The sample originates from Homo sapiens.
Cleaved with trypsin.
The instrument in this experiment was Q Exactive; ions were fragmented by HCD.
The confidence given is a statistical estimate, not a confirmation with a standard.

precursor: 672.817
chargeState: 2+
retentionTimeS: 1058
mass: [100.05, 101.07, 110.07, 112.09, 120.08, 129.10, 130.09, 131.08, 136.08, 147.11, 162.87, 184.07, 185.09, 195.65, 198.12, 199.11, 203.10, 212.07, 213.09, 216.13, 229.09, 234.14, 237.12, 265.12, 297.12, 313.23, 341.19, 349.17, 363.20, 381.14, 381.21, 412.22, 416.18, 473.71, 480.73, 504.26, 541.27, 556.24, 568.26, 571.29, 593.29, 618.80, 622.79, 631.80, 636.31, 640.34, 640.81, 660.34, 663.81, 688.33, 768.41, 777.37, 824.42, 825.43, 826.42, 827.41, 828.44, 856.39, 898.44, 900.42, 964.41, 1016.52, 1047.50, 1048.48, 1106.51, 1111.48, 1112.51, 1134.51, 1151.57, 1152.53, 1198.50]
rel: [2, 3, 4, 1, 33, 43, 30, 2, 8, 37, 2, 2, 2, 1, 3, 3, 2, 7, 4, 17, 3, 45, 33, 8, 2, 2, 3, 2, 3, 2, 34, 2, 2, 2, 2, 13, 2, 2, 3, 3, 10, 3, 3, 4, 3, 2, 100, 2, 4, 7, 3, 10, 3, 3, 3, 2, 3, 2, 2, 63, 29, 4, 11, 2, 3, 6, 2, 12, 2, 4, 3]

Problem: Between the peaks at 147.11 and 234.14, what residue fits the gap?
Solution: They sit 87.03 apart, and that matches serine (S) (residue mass 87.03).

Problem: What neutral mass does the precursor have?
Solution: First m/z − 1.00728, then × 2: 1343.619 Da.

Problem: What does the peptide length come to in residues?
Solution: Residue count: 11.

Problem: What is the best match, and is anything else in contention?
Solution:
- TYM(ox)RPSPDFSK (high)

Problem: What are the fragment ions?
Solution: 640.81 is precursor-CH4SO 2+, 900.42 is b8-CH4SO, 234.14 is y2, 129.10 is y1-H2O, 147.11 is y1, 381.21 is y3, 120.08 is immonium F, 237.12 is a2, 130.09 is y1-NH3, 964.41 is b8, 216.13 is y2-H2O, 504.26 is b4-CH4SO, 593.29 is y5, 777.37 is y7, 265.12 is b2, 136.08 is immonium Y, 688.33 is b6-CH4SO, 1111.48 is b9, 663.81 is precursor-H2O 2+, 213.09 is internal-PD, 341.19 is internal-RPS, 363.20 is y3-H2O, 568.26 is b4, 185.09 is internal-PS, 473.71 is b8-H2O 2+, 556.24 is b9 2+, 112.09 is immonium R-NH3

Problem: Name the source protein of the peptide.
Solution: Tyrosyl-DNA phosphodiesterase 1 (TDP1, Q9NUW8), residues 496 to 506.